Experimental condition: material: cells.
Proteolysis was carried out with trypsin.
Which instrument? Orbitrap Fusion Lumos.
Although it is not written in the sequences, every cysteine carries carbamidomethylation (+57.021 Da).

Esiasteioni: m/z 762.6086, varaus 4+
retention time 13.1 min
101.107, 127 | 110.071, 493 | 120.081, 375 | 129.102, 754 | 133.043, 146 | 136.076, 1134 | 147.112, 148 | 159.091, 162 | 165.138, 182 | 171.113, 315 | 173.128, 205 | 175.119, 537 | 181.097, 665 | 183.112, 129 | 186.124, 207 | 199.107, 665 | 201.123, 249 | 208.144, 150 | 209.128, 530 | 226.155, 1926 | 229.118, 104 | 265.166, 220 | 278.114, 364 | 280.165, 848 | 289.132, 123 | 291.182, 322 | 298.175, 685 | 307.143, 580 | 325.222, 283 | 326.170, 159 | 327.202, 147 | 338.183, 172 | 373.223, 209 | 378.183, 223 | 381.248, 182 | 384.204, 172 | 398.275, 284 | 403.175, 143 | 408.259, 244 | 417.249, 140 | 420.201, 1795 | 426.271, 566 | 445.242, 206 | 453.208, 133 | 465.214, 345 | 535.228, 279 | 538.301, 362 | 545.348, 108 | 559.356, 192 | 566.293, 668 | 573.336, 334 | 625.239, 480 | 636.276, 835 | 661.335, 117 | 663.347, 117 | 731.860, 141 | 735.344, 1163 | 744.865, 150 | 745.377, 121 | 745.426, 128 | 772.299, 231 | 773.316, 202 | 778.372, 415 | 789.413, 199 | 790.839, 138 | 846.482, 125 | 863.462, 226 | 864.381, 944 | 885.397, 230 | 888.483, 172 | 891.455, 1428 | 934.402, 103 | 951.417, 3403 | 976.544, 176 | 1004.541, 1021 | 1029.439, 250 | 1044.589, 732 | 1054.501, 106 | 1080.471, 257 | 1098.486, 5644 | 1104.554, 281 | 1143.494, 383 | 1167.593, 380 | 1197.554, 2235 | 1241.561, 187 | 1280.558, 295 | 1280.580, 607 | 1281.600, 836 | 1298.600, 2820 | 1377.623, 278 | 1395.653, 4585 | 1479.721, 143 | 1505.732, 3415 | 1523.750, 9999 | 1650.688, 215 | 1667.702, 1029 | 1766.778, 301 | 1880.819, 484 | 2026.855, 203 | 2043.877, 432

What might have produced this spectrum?
1. LDSLHPDLIYNVSWNHNGSLFCSACK 99%

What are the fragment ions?
101.11: K immonium, 110.07: H immonium, 120.08: F immonium, 129.10: y1-H2O, 133.04: C(cam) immonium, 136.08: Y immonium, 147.11: y1, 159.09: W immonium, 201.12: a2, 229.12: b2, 289.13: y2-H2O, 307.14: y2, 378.18: y3, 465.21: y4, 538.30: a5, 566.29: b5, 625.24: y5, 663.35: b6, 772.30: y6, 778.37: b7, 790.84: y13^2, 863.46: a8, 885.40: y7, 891.46: b8, 976.54: a9, 1004.54: b9, 1029.44: y9, 1143.49: y10, 1167.59: b10, 1241.56: y21^2, 1280.56: y11, 1650.69: y14-NH3, 1667.70: y14, 1766.78: y15, 1880.82: y16, 2026.86: y17-NH3, 2043.88: y17

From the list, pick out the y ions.
y1, y2, y3, y4, y5, y6, y7, y9, y10, y11, y13, y14, y15, y16, y17 and y21.